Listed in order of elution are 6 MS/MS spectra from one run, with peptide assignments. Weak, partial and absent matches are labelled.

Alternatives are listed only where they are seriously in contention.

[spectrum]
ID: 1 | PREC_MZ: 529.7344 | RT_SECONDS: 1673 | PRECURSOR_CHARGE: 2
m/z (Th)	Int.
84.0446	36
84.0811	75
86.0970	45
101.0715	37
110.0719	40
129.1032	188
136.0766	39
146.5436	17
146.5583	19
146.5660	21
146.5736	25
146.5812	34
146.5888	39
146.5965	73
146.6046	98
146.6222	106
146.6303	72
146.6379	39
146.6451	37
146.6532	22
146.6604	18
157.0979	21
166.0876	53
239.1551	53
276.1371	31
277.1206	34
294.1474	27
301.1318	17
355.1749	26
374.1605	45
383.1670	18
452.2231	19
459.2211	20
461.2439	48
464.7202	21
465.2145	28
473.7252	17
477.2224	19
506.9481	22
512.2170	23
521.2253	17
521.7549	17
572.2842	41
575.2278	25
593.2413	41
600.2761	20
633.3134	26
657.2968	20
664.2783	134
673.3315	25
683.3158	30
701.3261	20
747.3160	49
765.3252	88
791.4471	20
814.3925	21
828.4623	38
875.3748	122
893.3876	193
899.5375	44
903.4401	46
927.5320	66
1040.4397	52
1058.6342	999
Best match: RM[Oxidation]DSSATQF (confidence 0.90)
Fragment assignments: 84.0446 is imm Q-NH3; 101.0715 is imm Q; 166.0876 is y1; 276.1371 is y2-H2O; 277.1206 is y2-NH3; 294.1474 is y2; 355.1749 is b3-CH4SO; 374.1605 is b7-H2O²⁺; 383.1670 is b7²⁺; 521.2253 is precursor-NH3²⁺; 575.2278 is b5-H2O; 593.2413 is b5; 600.2761 is b6-CH4SO; 664.2783 is b6; 701.3261 is b7-CH4SO; 747.3160 is b7-H2O; 765.3252 is b7; 875.3748 is b8-H2O; 893.3876 is b8

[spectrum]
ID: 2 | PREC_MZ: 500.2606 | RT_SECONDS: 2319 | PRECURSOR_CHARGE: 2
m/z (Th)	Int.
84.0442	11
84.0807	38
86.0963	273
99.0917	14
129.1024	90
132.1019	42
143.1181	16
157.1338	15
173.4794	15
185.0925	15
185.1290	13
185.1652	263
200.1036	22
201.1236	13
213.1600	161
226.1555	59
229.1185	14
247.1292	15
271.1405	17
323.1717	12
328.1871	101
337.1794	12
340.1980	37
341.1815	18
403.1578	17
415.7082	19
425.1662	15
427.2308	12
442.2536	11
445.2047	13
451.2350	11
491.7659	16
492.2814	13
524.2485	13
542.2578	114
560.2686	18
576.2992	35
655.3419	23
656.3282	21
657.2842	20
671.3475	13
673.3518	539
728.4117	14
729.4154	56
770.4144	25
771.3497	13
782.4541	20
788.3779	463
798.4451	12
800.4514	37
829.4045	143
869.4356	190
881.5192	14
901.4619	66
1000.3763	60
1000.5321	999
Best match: no peptide assigned

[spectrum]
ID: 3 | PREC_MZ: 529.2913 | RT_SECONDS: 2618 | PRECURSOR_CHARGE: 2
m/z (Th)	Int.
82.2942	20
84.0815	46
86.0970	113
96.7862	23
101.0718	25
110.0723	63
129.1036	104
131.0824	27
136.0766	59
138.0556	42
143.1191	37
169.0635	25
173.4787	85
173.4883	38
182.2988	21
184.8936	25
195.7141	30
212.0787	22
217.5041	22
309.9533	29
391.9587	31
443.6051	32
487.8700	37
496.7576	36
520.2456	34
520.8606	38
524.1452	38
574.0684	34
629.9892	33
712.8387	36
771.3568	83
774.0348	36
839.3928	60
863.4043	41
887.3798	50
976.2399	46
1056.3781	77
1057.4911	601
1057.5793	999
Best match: none found

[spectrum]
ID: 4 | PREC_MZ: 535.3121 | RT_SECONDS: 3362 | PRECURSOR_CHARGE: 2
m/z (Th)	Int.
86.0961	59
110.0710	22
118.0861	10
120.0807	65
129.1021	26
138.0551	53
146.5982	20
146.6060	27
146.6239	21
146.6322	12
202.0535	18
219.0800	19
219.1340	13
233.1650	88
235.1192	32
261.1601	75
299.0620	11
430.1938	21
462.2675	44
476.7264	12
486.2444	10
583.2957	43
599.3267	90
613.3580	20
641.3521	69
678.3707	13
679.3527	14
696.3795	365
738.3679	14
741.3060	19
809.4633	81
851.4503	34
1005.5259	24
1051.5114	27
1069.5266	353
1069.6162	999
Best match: FLLPHSSRL (confidence 0.95)
Fragment assignments: 86.0961 is imm L/I; 110.0710 is imm H; 120.0807 is imm F; 233.1650 is a2; 261.1601 is b2; 462.2675 is y4; 599.3267 is y5; 678.3707 is y6-H2O; 679.3527 is y6-NH3; 696.3795 is y6; 809.4633 is y7; 1069.6162 is precursor

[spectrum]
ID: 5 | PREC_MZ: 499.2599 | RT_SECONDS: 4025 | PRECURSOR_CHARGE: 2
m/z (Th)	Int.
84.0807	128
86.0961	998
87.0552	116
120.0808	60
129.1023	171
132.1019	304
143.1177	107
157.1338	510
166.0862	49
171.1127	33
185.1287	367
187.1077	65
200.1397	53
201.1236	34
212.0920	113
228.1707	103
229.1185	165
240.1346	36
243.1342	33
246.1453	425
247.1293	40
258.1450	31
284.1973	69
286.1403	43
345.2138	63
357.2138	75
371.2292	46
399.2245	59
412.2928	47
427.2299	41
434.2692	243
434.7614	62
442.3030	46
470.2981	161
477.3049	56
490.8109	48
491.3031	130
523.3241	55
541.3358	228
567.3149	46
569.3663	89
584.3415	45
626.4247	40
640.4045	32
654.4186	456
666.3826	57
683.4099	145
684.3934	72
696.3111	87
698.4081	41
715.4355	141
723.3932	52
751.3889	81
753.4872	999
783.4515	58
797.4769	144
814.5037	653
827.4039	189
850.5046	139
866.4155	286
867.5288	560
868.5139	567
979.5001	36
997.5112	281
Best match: no peptide assigned
A peptide near this m/z would explain some peaks: AIVKEIVNI [z=2] - 132.1019 is y1; 185.1287 is b2; 246.1453 is y2; 284.1973 is b3; 345.2138 is y3; 412.2928 is b4; 541.3358 is b5; 654.4186 is b6; 715.4355 is y6; 753.4872 is b7; 814.5037 is y7; 867.5288 is b8

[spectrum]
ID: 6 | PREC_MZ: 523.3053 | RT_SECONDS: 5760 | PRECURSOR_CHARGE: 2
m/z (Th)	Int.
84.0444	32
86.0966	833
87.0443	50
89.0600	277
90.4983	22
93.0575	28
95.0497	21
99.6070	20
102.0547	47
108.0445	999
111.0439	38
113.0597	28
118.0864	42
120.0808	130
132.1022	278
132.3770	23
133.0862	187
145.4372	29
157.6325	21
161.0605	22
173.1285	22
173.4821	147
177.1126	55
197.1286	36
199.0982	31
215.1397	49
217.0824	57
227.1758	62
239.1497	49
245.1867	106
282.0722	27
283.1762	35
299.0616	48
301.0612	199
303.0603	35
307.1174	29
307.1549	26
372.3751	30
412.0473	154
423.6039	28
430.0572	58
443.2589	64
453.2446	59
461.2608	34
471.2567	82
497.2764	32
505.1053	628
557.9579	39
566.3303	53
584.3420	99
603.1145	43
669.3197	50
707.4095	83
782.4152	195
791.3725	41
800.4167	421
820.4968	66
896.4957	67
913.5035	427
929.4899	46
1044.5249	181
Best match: unidentified

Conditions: Source organism: Homo sapiens. Protease treatment was omitted before the peptides were measured. Measured on Orbitrap Fusion.